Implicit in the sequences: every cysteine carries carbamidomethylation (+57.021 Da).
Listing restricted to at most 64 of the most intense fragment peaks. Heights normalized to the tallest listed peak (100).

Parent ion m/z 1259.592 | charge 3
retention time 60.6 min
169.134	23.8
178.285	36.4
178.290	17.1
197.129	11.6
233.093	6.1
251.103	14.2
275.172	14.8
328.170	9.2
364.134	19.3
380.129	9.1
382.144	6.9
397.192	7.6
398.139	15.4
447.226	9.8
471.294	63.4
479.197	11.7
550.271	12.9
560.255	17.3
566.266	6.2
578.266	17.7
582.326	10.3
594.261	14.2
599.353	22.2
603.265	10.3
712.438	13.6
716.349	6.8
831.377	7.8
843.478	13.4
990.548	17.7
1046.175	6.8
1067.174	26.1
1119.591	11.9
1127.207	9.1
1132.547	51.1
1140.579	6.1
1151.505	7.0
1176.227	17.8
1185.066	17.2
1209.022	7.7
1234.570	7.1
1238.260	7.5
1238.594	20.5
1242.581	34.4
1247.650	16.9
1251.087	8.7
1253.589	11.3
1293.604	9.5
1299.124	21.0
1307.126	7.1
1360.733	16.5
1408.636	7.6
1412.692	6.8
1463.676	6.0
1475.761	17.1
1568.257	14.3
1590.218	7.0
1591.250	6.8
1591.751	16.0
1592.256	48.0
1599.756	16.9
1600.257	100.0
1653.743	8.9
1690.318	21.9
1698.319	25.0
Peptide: YSMPVPMM[+15.9949]NIIN[+0.9840]GGEHADNNVDIQEFMIQPVGAK (low, 55%); YSMPVPM[+15.9949]MNIIN[+0.9840]GGEHADNNVDIQEFMIQPVGAK (low, 40%)
Localization is not certain.
Organism: Escherichia coli
Precursor neutral mass: 3775.754 Da
Fragment annotation for the first candidate:
169.134	23.8 internal-PV-28
178.285	36.4 none
178.290	17.1 none
197.129	11.6 internal-PV
233.093	6.1 b2-18
251.103	14.2 b2
275.172	14.8 y3
328.170	9.2 internal-MPV
364.134	19.3 b3-18
380.129	9.1 none
382.144	6.9 b3
397.192	7.6 none
398.139	15.4 none
447.226	9.8 none
471.294	63.4 y5
479.197	11.7 b4
550.271	12.9 a5
560.255	17.3 b5-18
566.266	6.2 none
578.266	17.7 b5
582.326	10.3 y6-17
594.261	14.2 none
599.353	22.2 y6
603.265	10.3 internal-PMM[+15.9949]NI
712.438	13.6 y7
716.349	6.8 internal-PMM[+15.9949]NII
831.377	7.8 none
843.478	13.4 y8
990.548	17.7 y9
1046.175	6.8 none
1067.174	26.1 none
1119.591	11.9 y10
1127.207	9.1 none
1132.547	51.1 y31^3+
1140.579	6.1 none
1151.505	7.0 b21^2+
1176.227	17.8 y32^3+
1185.066	17.2 y22^2+
1209.022	7.7 b22^2+
1234.570	7.1 none
1238.260	7.5 parent-64^3+
1238.594	20.5 parent-64^3+ isotope
1242.581	34.4 y23^2+
1247.650	16.9 y11
1251.087	8.7 none
1253.589	11.3 parent-18^3+
1293.604	9.5 b11
1299.124	21.0 y24^2+
1307.126	7.1 none
1360.733	16.5 y12
1408.636	7.6 b12
1412.692	6.8 y26^2+
1463.676	6.0 none
1475.761	17.1 y13
1568.257	14.3 y29-64^2+
1590.218	7.0 none
1591.250	6.8 y29-18^2+
1591.751	16.0 y29-17^2+
1592.256	48.0 y29-17^2+ isotope
1599.756	16.9 none
1600.257	100.0 y29^2+
1653.743	8.9 b29^2+
1690.318	21.9 none
1698.319	25.0 y31^2+

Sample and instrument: This one is from Escherichia coli. Experimental condition: fraction: peptide SEC fraction 6. Digested with trypsin. The instrument in this experiment was Orbitrap Fusion Lumos; ions were fragmented by HCD.